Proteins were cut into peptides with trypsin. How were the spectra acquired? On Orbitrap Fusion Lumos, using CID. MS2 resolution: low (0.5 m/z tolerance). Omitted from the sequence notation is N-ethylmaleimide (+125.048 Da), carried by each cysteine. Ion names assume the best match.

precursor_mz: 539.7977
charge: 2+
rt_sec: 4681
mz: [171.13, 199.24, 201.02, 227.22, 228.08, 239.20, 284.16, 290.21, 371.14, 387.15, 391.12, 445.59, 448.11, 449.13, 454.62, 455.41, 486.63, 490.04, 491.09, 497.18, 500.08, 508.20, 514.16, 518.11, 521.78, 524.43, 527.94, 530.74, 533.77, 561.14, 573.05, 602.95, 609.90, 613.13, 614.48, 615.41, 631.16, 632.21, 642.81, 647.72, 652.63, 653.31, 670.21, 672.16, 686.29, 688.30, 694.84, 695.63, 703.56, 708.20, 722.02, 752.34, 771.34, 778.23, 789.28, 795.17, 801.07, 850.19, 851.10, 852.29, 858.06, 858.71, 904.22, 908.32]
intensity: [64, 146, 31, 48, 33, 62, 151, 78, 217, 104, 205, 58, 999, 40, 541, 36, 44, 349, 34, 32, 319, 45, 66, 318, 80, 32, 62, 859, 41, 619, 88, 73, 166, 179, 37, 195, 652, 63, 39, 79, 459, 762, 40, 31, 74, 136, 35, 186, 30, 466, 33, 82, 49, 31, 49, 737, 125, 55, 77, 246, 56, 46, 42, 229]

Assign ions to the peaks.
- 391.12: y3
- 448.11: y4
- 561.14: y5
- 708.20: y6
- 795.17: y7
- 908.32: y8
- 454.62: y8 2+
- 284.16: b3
- 371.14: b4
- 518.11: b5
- 631.16: b6
- 688.30: b7
- 789.28: b8
- 778.23: y7-NH3
- 613.13: b6-H2O
- 670.21: b7-H2O
- 771.34: b8-H2O
- 530.74: precursor-H2O 2+
- 449.13: y4 isotope
- 632.21: b6 isotope

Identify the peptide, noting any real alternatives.
* GLLSFIGTDR, probability 99%

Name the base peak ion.
The peak at m/z 448.11 is y4: the last 4 residues (GTDR), charge 1+.